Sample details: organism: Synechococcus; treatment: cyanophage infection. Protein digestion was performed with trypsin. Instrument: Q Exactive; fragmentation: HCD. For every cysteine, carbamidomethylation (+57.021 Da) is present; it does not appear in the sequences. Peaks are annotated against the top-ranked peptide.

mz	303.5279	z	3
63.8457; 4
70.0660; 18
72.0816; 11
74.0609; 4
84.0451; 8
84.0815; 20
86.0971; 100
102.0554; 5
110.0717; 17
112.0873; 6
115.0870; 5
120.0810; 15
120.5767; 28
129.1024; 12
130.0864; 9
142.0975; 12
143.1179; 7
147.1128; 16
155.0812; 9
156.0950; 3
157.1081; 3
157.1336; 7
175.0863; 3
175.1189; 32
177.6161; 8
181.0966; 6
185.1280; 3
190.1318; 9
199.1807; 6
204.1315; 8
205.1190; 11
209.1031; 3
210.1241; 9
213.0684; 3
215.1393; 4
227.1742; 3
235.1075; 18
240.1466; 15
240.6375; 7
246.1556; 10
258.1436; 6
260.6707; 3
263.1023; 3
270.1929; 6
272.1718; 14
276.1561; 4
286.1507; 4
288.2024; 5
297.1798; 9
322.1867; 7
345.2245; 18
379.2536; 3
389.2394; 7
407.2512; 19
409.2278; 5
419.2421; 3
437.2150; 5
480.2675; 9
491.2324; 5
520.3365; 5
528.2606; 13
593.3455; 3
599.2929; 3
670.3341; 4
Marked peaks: imm(L/I) 86.10, imm(K-NH3) 84.08, b3 407.25, imm(H) 110.07, y1 147.11, y1-H2O 129.10, y1-NH3 130.09, imm(E-H2O) 84.05, b3 2+ 204.13, y3 389.24, imm(R-NH3) 112.09, y2-H2O 258.14, b2 270.19, imm(E) 102.06, b4 520.34, y2 276.16, y1 2+ 74.06, a3 379.25, b4 2+ 260.67
First choice: RLHILEK
Estimated probability: 45%
Next best: RIHILEK [45%]
Observed mass: 907.562 Da